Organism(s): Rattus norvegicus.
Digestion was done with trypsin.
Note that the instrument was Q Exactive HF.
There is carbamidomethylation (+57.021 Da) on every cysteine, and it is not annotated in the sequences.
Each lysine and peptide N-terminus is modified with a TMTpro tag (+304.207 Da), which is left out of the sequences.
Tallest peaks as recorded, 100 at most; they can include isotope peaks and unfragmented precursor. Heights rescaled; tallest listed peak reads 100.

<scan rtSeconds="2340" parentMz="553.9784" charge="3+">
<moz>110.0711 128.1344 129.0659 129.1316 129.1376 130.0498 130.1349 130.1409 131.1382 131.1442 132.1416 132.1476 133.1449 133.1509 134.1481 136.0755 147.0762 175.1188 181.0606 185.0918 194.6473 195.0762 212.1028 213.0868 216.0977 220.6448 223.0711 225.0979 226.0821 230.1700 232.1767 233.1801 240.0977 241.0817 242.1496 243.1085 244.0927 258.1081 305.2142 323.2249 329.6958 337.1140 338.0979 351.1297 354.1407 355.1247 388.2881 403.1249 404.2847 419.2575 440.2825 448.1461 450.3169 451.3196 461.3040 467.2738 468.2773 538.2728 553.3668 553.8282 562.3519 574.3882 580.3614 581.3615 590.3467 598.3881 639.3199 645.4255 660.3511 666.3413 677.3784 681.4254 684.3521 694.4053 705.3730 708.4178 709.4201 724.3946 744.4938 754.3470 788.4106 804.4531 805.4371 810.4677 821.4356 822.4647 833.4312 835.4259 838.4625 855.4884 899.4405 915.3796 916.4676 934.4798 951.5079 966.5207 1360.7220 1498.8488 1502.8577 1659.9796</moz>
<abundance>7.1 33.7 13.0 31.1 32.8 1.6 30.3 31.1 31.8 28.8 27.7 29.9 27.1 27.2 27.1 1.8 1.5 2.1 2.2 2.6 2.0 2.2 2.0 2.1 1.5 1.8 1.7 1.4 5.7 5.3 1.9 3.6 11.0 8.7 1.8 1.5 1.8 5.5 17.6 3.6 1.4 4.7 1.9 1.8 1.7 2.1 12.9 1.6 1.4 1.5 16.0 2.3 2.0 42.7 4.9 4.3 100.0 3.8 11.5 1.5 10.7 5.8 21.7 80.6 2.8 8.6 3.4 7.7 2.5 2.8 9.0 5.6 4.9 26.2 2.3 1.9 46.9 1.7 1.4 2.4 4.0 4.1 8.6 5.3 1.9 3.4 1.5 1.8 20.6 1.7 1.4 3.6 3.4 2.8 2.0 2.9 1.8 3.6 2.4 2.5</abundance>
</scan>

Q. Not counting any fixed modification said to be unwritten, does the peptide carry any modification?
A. None to report.

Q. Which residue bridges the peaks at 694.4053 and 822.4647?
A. The distance between the peaks is 128.0594, which fits the residue mass of glutamine (Q), 128.0586.

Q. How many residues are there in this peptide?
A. 8 amino acid residues.

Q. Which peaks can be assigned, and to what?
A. y1 +K (451.3196) | y2 +E (580.3614) | y3 +N (694.4053) | y4 +Q (822.4647) | y5 +E (951.5079) | b1 +Y (468.2773) | b2 +I (581.3615) | b3 +Q (709.4201) | b4 +E (838.4625) | b5 +Q (966.5207) | y2-H2O (562.3519) | y3-NH3 (677.3784) | y4-H2O (804.4531) | y4-NH3 (805.4371) | y5-NH3 (934.4798) | b4-NH3 (821.4356) | a1 (440.2825) | a3 (681.4254) | a4 (810.4677) | internal NE-CO (216.0977) | internal NE-H2O (226.0821) | internal QE-H2O (240.0977) | internal IQ (242.1496) | internal QN (243.1085) | internal NE (244.0927) | internal QE (258.1081) | imm. Y (136.0755) | intact tag (305.2142) | tag reporter (128.1344) | tag reporter (129.1316) | tag reporter (129.1376) | tag reporter (130.1349) | tag reporter (130.1409) | tag reporter (131.1382) | tag reporter (131.1442) | tag reporter (132.1416) | tag reporter (132.1476) | tag reporter (133.1449) | tag reporter (133.1509) | tag reporter (134.1481)

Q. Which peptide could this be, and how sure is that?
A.
#1 YIQEQNEK (near certain)

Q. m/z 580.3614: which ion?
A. Assignment for m/z 580.3614: y2, i.e. the last 2 residues (EK), charge 1+.

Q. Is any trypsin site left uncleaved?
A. Count: 0.

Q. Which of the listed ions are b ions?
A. b1, b2, b3, b4 and b5.

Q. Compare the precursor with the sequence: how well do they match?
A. The calculated value is m/z 553.9781, and the resulting error is +0.5 ppm.